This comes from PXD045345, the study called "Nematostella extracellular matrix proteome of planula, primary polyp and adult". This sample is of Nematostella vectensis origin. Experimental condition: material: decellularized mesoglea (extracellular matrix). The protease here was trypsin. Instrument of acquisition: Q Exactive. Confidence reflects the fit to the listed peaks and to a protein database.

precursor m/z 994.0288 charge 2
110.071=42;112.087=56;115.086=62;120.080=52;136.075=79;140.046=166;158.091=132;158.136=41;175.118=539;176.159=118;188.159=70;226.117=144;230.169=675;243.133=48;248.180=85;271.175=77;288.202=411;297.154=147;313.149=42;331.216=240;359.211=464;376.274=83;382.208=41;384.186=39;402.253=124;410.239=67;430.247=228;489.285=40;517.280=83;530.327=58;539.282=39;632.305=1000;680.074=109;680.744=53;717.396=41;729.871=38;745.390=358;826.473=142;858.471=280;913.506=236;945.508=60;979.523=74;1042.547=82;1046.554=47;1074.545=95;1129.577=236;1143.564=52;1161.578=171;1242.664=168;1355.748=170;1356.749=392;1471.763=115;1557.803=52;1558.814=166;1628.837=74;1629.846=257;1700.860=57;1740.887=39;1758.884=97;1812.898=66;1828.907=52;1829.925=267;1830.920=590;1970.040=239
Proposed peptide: (+229.16)-EASDIISESPQALQ(+0.98)LR 98%
Formula: C82[13C]4H144N21[15N]O31; Precursor error: -2.1 ppm; Share of listed intensity explained: 67%; Cleavages seen: 12 of 15; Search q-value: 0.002; Measured neutral mass: 1986.043 Da; Order not shown by the fragments: P10-A12, L13-Q14
Matched peaks:
112.087  immonium R-NH3
158.091  y1-NH3
175.118  y1
226.117  internal-PQ
230.169  tag ion
243.133  internal-LQ(+0.98)
271.175  y2-NH3
288.202  y2
297.154  internal-PQA
313.149  internal-SPQ
331.216  a1
359.211  b1
384.186  internal-SPQA
402.253  a2
410.239  internal-PQAL
430.247  b2
489.285  a3
517.280  b3
530.327  y4
539.282  internal-PQALQ(+0.98)
632.305  b4
717.396  a5
745.390  b5
826.473  y7
858.471  b6
913.506  y8
945.508  b7
1042.547  y9
1046.554  a8
1074.545  b8
1129.577  y10
1143.564  b9-H2O
1161.578  b9
1242.664  y11
1355.748  y12
1557.803  y14
1628.837  y15